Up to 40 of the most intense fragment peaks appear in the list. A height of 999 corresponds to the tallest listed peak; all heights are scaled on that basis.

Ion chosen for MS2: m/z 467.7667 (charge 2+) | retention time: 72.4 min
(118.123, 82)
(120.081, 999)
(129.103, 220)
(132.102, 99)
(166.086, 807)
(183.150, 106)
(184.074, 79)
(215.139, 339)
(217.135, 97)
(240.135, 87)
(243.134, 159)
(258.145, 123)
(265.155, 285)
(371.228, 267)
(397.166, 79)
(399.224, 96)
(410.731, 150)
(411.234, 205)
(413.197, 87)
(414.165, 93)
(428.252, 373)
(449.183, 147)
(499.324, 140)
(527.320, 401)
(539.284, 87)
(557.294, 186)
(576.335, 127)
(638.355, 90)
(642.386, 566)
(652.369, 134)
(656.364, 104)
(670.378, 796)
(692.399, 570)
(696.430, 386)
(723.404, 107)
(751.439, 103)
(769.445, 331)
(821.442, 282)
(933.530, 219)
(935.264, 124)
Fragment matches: 166.086 is y(1); 265.155 is y(2); 692.399 is y(6); 821.442 is y(7); 243.134 is b(2); 371.228 is b(3); 557.294 is b(5); 670.378 is b(6); 769.445 is b(7); 539.284 is b(5)-H2O; 652.369 is b(6)-H2O; 751.439 is b(7)-H2O; 215.139 is a(2); 642.386 is a(6); 240.135 is int EK-H2O; 258.145 is int EK; 399.224 is int EGIV; 428.252 is int KEGI; 120.081 is Imm-F
Best candidate: LEKEGIVF
Assignment confidence: confident, 99%
Could also be: nothing close
Calculated monoisotopic mass: 933.5171 Da
Precursor error: +1.8 ppm
Neutral mass: 933.519 Da

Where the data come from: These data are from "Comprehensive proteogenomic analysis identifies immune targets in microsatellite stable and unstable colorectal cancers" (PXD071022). Sample organism: Homo sapiens. Experimental condition: material: primary tumor tissue (rectum); clinical group: rectum adenocarcinoma; extract: HLA class I peptides (W6/32 immunoprecipitation). No digest: the peptides were measured without adding a protease. Mass spectrometer: Orbitrap Ascend.